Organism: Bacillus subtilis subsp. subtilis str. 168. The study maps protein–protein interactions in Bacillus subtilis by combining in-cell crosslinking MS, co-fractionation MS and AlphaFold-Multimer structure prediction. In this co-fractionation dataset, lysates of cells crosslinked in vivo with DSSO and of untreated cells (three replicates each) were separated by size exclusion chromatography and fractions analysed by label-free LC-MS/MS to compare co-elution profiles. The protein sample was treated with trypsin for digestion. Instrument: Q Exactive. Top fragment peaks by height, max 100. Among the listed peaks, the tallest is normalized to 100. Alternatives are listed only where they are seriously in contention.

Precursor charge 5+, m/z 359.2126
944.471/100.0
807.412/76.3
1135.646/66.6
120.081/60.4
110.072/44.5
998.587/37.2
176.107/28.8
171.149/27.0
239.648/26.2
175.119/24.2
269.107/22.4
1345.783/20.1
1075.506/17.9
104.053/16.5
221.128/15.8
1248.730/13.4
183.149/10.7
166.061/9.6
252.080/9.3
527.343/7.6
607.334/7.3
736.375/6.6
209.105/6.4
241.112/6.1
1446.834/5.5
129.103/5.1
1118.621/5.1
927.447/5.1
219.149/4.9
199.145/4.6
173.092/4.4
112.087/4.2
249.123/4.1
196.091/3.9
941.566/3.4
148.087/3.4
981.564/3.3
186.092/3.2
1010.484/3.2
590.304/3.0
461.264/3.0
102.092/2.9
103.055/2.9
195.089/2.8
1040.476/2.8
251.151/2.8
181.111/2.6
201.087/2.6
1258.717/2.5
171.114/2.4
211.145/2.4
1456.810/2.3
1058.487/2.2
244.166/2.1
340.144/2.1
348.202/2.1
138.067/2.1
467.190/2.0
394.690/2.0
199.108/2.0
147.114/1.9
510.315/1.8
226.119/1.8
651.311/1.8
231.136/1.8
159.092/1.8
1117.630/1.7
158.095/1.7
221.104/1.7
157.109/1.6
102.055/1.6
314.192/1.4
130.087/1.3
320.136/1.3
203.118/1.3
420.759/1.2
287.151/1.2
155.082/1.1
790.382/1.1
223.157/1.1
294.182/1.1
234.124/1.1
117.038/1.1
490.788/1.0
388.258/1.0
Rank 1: VVFTPLHGTANKPVRR
Certainty: confident
Molecular formula: C81H134N26O20
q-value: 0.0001
Protein match: Phosphoglucomutase (pgcA, P18159)
Taxon: Bacillus subtilis
Neutral mass: 1791.027 Da
Order taken from the database: A10-N11, P13-R15
Matched peaks: y10 (1135.646), immonium F (120.081), immonium H (110.072), y9 (998.587), a2 (171.149), y1 (175.119), y12 (1345.783), internal-FT-28 (221.128), y11 (1248.730), internal-PL-28 (183.149), y4 (527.343), y13 (1446.834), y10-17 (1118.621), y5(3+) (219.149), b2 (199.145), internal-TA (173.092), immonium R-17 (112.087), internal-FT (249.123), y8 (941.566), y9-17 (981.564), internal-HG (195.089), internal-LH (251.151), internal-TP-28 (171.114), internal-PL (211.145), internal-PLH (348.202), internal-TP (199.108), y4-17 (510.315), y10-18 (1117.630), y1-17 (158.095), y1-18 (157.109), y2-17 (314.192), y7(2+) (420.759), internal-TA-18 (155.082), internal-LH-28 (223.157), y9-18(2+) (490.788)